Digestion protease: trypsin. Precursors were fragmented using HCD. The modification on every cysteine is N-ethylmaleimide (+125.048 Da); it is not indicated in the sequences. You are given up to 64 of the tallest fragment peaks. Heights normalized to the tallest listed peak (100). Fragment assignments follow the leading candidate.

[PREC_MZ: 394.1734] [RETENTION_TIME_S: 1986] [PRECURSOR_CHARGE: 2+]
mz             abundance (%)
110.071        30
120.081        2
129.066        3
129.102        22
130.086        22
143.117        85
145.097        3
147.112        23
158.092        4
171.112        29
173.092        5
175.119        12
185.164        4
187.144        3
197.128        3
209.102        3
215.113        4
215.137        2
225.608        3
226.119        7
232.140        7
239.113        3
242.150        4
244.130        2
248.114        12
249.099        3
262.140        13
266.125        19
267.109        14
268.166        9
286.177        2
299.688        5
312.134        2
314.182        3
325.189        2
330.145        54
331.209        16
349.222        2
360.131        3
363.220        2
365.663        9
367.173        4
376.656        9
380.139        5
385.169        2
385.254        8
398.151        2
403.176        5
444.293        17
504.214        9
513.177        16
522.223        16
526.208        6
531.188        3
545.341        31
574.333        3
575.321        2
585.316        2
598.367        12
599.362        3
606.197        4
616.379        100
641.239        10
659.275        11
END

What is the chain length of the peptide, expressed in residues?
7 residues in total.

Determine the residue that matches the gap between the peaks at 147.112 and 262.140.
The separation is 115.028, consistent with aspartate (D) at residue mass 115.027.

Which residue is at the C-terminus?
Lysine, K.

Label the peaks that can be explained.
330.145 = y5^2, 110.071 = imm. H, 147.112 = y1, 129.102 = y1-H2O, 130.086 = y1-NH3, 266.125 = b3, 513.177 = internal-HEMD, 522.223 = y4, 262.140 = y2, 248.114 = b3-H2O, 641.239 = b6, 365.663 = y6^2, 504.214 = y4-H2O, 526.208 = b5, 380.139 = internal-HEM-H2O, 129.066 = b2, 244.130 = y2-H2O, 398.151 = internal-HEM, 385.169 = precursor-H2O^2

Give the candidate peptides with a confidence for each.
GAHEMDK
Probability correct: 0.98
Competing matches: none

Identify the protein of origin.
Glucose-6-phosphate isomerase (FGENESH: predicted gene_10.249, A0A0K3CQR7, Rhodotorula toruloides), residues 323 to 329 (not unique: other genes encoding it, 3).

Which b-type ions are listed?
b2, b3, b5 and b6.

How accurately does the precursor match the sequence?
Referenced to the computed m/z of 394.1738, the error is -1.0 ppm.